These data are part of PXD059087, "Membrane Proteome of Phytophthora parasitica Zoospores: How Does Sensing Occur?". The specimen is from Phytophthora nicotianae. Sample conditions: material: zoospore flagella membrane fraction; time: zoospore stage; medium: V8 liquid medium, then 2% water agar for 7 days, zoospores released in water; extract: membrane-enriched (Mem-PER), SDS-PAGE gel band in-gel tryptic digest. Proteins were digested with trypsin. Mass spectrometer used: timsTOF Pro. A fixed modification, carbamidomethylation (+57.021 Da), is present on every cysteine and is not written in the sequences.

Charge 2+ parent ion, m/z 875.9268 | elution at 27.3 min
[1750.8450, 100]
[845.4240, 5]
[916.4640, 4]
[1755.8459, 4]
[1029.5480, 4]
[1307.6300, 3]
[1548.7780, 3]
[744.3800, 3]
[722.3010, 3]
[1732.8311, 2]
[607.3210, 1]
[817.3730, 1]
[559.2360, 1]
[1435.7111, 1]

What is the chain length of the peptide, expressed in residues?
15 residues in total.

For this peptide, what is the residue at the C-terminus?
That is arginine (R).

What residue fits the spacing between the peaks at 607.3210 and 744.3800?
It works out to 137.0590, which fits histidine (H) (residue mass 137.0589).

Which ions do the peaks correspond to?
- 607.3210: y5
- 744.3800: y6
- 845.4240: y7
- 916.4640: y8
- 1029.5480: y9
- 1307.6300: y11
- 1435.7111: y12
- 1548.7780: y13
- 559.2360: b5
- 722.3010: b6
- 817.3730: b7-H2O
- 1750.8450: precursor

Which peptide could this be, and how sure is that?
SDLQDYIATHYTAPR [confident, 99%]

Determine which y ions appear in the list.
y5, y6, y7, y8, y9, y11, y12 and y13.

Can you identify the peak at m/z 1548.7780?
m/z 1548.7780 is assigned as y13, that is, the last 13 residues (LQDYIATHYTAPR), charge 1+.

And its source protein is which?
mitochondrial processing peptidase (L915_07832, W2GXQ1), residues 202 to 216; the same sequence is also encoded elsewhere (other genes: 1).

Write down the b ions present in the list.
b5 and b6.